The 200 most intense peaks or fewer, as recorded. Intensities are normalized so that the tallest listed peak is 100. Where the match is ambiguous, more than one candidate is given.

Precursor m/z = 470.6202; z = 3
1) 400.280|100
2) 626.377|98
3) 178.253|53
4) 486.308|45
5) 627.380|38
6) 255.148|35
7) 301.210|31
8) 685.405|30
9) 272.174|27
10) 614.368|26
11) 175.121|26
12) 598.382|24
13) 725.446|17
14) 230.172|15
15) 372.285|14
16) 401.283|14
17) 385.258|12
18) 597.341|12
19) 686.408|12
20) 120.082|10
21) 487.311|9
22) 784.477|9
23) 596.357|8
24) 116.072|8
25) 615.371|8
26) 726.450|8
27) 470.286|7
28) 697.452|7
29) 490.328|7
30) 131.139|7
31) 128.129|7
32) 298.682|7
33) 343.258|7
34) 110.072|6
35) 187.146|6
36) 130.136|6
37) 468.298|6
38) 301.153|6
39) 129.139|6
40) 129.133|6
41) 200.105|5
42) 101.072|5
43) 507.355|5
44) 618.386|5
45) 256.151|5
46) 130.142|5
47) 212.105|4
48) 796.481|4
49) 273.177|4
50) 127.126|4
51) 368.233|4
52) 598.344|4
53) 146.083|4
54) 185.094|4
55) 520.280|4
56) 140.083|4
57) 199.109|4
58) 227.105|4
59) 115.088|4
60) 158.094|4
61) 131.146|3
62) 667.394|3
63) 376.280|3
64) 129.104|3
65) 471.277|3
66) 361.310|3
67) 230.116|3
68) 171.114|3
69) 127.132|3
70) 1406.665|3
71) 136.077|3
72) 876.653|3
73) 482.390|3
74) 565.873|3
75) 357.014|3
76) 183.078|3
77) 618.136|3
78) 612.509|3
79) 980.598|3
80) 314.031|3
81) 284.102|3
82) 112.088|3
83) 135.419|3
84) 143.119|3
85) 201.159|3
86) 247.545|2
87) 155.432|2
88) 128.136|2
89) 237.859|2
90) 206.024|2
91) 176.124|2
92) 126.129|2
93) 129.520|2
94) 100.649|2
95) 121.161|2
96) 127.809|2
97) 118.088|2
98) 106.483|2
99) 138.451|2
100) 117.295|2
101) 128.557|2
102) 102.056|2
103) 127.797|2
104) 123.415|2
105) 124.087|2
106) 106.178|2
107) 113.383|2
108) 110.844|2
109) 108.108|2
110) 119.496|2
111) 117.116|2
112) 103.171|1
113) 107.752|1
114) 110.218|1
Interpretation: [+229.1629]-AVPEVAQTLPR
Assignment confidence: confident
Lower-ranked matches: none in contention
Modified residues: a TMT 6/10/11-plex tag on the N-terminus
Error: +10.4 ppm
Share of listed intensity explained: 77%
Organism: Desulfitobacterium hafniense
Fragment assignments: 400.280 (b2), 626.377 (b4), 486.308 (y4), 627.380 (b4+i), 255.148 (y2-NH3), 301.210 (b1), 685.405 (y6), 272.174 (y2), 614.368 (y5), 175.121 (y1), 598.382 (a4), 725.446 (b5), 230.172 (cleaved tag), 372.285 (a2), 401.283 (b2+i), 385.258 (y3), 597.341 (y5-NH3), 686.408 (y6+i), 487.311 (y4+i), 784.477 (y7), 596.357 (y5-H2O), 615.371 (y5+i), 726.450 (b5+i), 697.452 (a5), 131.139 (reporter ion), 128.129 (reporter ion), 298.682 (y5-H2O(2+)), 130.136 (reporter ion), 468.298 (y4-H2O), 301.153 (internal-AQT), 129.139 (reporter ion), 129.133 (reporter ion), 200.105 (internal-AQ), 101.072 (immonium Q), 256.151 (y2-NH3+i), 130.142 (reporter ion), 212.105 (internal-QT-H2O), 796.481 (b6), 273.177 (y2+i), 127.126 (reporter ion), 368.233 (y3-NH3), 598.344 (y5-NH3+i), 199.109 (internal-PE-CO), 227.105 (internal-PE), 158.094 (y1-NH3), 131.146 (reporter ion), 667.394 (y6-H2O), 230.116 (internal-QT), 171.114 (internal-VA), 127.132 (reporter ion), 112.088 (immonium R-NH3), 143.119 (internal-VA-CO), 128.136 (reporter ion), 176.124 (y1+i), 126.129 (reporter ion), 102.056 (immonium E)

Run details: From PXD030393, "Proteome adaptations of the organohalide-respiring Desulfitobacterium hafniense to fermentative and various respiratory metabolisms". Species of origin: Desulfitobacterium hafniense DCB-2. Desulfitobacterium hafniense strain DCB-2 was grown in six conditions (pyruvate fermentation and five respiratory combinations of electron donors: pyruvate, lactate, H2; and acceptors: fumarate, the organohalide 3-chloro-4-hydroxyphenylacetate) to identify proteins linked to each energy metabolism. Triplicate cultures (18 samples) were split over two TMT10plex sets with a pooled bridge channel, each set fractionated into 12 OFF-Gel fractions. Sample conditions: strain: DCB-2; material: cells; extract: OFF-Gel peptide fraction; fraction: 08. The digestion used trypsin. Fragmentation by HCD; spectra measured on Orbitrap Fusion Lumos.